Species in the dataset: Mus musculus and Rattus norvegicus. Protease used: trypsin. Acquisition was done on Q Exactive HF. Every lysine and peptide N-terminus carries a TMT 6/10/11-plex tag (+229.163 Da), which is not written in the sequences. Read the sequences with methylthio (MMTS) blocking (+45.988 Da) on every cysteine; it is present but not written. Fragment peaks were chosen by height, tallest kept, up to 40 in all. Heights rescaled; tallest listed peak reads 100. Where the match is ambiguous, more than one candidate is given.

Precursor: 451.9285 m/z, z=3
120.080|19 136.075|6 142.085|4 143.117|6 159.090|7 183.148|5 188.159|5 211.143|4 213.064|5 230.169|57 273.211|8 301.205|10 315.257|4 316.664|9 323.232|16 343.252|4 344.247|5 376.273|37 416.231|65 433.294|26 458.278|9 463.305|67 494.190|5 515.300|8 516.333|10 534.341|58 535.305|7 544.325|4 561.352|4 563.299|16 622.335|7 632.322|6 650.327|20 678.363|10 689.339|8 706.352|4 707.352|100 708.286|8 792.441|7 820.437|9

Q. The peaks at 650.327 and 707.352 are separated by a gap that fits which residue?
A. The peaks are 57.025 apart, matching glycine (G) with residue mass 57.021.

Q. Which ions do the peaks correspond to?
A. 707.352 -> b5, 463.305 -> y2, 416.231 -> b2, 534.341 -> y3, 230.169 -> intact tag, 376.273 -> y1, 650.327 -> b4, 120.080 -> immonium F, 563.299 -> b3, 301.205 -> b1, 516.333 -> y3-H2O, 820.437 -> b6, 689.339 -> b5-H2O, 273.211 -> a1, 622.335 -> a4, 535.305 -> a3, 792.441 -> a6, 632.322 -> b4-H2O

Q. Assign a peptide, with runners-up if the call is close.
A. ADFSGIASK
Certainty: 99%